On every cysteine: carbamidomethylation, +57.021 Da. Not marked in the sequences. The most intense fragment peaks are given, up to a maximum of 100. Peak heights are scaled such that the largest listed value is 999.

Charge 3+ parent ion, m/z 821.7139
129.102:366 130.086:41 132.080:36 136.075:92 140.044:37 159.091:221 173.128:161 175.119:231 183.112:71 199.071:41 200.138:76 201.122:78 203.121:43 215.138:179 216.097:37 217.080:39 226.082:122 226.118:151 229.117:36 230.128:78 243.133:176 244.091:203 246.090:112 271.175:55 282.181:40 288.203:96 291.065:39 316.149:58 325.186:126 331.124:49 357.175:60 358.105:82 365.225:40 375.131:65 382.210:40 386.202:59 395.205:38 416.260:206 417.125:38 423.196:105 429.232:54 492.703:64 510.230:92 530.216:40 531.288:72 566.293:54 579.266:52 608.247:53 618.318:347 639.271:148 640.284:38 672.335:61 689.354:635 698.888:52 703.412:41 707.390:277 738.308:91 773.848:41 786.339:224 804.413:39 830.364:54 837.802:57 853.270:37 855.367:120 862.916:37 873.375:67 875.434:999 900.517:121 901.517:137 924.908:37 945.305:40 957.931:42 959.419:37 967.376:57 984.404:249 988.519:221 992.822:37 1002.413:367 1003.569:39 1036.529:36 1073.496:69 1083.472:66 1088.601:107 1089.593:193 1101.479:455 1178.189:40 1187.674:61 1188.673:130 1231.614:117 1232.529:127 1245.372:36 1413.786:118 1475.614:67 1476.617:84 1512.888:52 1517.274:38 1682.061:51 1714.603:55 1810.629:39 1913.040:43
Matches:
1) [+43.0058]-ELHSEFSEVMNEIWASDQIR | 99%
Formula: C106H159N29O37S; Error: +1.1 ppm; Intensity explained: 62%; Bond coverage: 16 of 19; Source protein: Trifunctional enzyme subunit alpha, mitochondrial (HADHA, P40939); Protein positions: 67-86; Organism: Homo sapiens; Observed mass: 2462.120 Da; Residues the ladder does not order: E1-H3, N11-E12
Ions assigned: 159.091: imm(W), 175.119: y1+, 199.071: internal-SE-H2O, 201.122: internal-EV-CO, 215.138: internal-EI-CO, 216.097: internal-NE-CO, 217.080: internal-SE, 226.082: internal-NE-H2O, 229.117: internal-EV, 243.133: internal-EI, 244.091: internal-NE, 246.090: internal-MN, 271.175: y2-NH3+, 288.203: y2+, 316.149: internal-SEV, 331.124: internal-SDQ, 357.175: internal-NEI, 375.131: internal-MNE, 395.205: a3+, 416.260: y3+, 423.196: b3+, 492.703: b8-H2O++, 510.230: b4+, 531.288: y4+, 618.318: y5+, 639.271: b5+, 672.335: y6-NH3+, 689.354: y6+, 738.308: b12++, 786.339: b6+, 855.367: b7-H2O+, 873.375: b7+, 875.434: y7+, 984.404: b8-H2O+, 988.519: y8+, 1002.413: b8+, 1083.472: b9-H2O+, 1101.479: b9+, 1231.614: y10+, 1232.529: b10+, 1475.614: b12+, 1476.617: b12+ isotope

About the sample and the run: The sample material stems from Homo sapiens. The proteins had been digested by trypsin. The technique used to fragment the peptides was HCD.